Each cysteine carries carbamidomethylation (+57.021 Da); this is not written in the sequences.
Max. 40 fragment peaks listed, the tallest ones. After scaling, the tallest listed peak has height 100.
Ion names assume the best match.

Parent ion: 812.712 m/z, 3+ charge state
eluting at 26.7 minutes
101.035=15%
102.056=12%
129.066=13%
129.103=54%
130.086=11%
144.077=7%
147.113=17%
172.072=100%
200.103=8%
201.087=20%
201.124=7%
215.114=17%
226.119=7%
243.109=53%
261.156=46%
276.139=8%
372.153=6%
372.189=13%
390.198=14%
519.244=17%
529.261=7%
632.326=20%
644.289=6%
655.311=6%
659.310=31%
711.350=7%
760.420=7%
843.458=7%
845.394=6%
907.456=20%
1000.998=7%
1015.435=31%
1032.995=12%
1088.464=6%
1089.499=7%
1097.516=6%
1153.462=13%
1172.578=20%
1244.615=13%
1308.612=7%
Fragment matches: 147.113 (y1 +K); 261.156 (y2 +N); 390.198 (y3 +E); 519.244 (y4 +E); 632.326 (y5 +L); 760.420 (y6 +K); 907.456 (y7 +M(ox)); 1308.612 (y11); 711.350 (y12^2+ +I); 1032.995 (y18^2+); 1097.516 (y19^2+ +E); 101.035 (b1 +(carb)-G); 172.072 (b2 +A); 243.109 (b3 +A); 372.153 (b4 +E); 1015.435 (b10); 129.103 (y1-H2O); 130.086 (y1-NH3); 372.189 (y3-H2O); 843.458 (y7-CH4SO); 1244.615 (y11-CH4SO); 1000.998 (y18-CH4SO^2+); 144.077 (a2); 215.114 (a3); 201.087 (internal AE); 276.139 (internal M(ox)K); 102.056 (imm E)
Best candidate: (carb)-GAAEDGDKLDIGNTEM(ox)KLEENK
Est. probability: 0.90
Modifications: carbamylation on the N-terminus and oxidation on M16
Molecular formula: C98H162N28O42S
Monoisotopic mass: 2435.1122 Da
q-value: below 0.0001
Taxon: Mus musculus
Observed mass: 2435.114 Da

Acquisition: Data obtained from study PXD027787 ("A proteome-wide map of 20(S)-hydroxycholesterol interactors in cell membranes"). The specimen is from Mus musculus. Recorded for this sample: strain: NIH3T3; material: cell lysate; extract: biotinylated 20(S)-hydroxycholesterol probe pulldown. Digestion of the proteins employed trypsin. The spectra were recorded with HCD fragmentation.